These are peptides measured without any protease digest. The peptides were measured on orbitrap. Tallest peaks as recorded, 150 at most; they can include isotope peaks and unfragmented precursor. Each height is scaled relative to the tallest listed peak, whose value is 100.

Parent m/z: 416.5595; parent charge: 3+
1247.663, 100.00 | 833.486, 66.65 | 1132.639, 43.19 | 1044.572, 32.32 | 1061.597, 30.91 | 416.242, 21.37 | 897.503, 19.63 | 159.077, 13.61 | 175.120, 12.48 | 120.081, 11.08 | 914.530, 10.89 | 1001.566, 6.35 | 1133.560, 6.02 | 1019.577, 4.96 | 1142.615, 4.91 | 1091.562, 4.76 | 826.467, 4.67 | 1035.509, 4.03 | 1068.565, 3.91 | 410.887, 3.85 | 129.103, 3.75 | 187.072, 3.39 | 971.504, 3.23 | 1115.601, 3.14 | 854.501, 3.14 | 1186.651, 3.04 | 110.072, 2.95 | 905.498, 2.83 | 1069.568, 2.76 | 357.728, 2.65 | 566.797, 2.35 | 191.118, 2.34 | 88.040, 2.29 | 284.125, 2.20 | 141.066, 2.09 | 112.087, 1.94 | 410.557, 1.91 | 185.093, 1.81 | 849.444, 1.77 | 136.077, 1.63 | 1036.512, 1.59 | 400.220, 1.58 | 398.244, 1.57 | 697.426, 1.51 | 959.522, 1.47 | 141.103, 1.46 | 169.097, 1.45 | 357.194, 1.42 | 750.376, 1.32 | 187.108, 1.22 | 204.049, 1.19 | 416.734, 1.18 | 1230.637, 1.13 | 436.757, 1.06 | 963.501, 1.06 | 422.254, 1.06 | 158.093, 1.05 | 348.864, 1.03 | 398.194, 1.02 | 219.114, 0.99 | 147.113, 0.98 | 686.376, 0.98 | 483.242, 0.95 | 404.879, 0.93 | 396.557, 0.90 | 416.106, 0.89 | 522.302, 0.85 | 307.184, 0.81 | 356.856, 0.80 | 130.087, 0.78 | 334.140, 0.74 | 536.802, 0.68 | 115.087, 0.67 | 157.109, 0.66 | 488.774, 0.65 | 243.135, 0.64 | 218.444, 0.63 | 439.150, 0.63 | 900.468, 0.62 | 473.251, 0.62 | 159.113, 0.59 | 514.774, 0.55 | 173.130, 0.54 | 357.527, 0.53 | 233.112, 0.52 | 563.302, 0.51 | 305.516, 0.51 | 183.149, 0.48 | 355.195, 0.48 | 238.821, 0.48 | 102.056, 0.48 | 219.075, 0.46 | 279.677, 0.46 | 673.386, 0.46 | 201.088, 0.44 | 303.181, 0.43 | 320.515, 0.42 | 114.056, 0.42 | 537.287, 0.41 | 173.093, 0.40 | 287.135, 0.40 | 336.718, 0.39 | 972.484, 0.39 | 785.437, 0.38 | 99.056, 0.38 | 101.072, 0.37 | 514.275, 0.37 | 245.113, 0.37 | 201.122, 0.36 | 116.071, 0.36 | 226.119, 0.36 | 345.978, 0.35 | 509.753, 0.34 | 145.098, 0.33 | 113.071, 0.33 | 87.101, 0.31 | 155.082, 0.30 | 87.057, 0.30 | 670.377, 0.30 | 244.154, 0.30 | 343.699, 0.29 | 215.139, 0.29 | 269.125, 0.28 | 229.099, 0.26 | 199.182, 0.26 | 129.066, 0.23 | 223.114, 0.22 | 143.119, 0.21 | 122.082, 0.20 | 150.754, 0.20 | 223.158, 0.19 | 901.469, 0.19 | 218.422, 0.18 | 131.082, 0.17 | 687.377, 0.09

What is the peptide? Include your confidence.
1) DAFAERVRQR (99%)

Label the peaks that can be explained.
y1 at 175.120, y2 at 303.181, y4++ at 279.677, y5++ at 357.728, y6++ at 422.254, y7 at 914.530, y7+++ at 305.516, y8 at 1061.597, y9 at 1132.639, b2 at 187.072, b3 at 334.140, b8++ at 473.251, y1-H2O at 157.109, y1-NH3 at 158.093, y5-NH3 at 697.426, y6-NH3 at 826.467, y7-NH3 at 897.503, y8-NH3 at 1044.572, y8-H2O++ at 522.302, y9-NH3 at 1115.601, a1 at 88.040, a2 at 159.077, precursor-H2O+++ at 410.557, precursor-NH3+++ at 410.887, precursor at 1247.663, int. AE-CO at 173.093, int. AF-CO at 191.118, int. AE at 201.088, int. AF at 219.114, Q immonium at 101.072, E immonium at 102.056, R-NH3 immonium at 112.087, F immonium at 120.081